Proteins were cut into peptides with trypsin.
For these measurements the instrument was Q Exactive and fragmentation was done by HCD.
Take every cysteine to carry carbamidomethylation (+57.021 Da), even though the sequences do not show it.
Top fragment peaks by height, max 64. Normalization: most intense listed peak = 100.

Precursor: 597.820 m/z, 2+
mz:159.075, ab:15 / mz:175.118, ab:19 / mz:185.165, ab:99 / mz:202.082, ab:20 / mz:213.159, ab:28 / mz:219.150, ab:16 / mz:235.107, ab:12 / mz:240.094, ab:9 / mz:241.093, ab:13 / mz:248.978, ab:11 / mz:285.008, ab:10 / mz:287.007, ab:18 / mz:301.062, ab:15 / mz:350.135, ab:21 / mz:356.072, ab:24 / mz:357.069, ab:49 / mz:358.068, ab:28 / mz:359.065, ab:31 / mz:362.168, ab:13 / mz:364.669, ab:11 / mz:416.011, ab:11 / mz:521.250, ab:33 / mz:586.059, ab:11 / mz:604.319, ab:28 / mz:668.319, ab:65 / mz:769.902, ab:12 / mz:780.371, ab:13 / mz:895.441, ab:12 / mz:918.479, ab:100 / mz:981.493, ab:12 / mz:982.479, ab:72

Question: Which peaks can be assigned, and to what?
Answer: y1 at 175.118, y4 at 521.250, y5 at 668.319, y7 at 895.441, y8 at 982.479, b2 at 213.159, y5-CH4SO at 604.319, y8-CH4SO at 918.479, a2 at 185.165

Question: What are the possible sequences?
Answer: LVSNLFQM[Oxidation]AR
Estimated confidence: 99%

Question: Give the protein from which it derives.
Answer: Vacuolar protein sorting-associated protein 4B-like (LOC104210802, A0A1U7UZA6, Nicotiana sylvestris), residues 210 to 219 (other genes whose proteins hold it: 5).

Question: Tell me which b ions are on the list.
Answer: b2.

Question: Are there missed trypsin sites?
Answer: It has none.

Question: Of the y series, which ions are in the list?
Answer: y1, y4, y5, y7 and y8.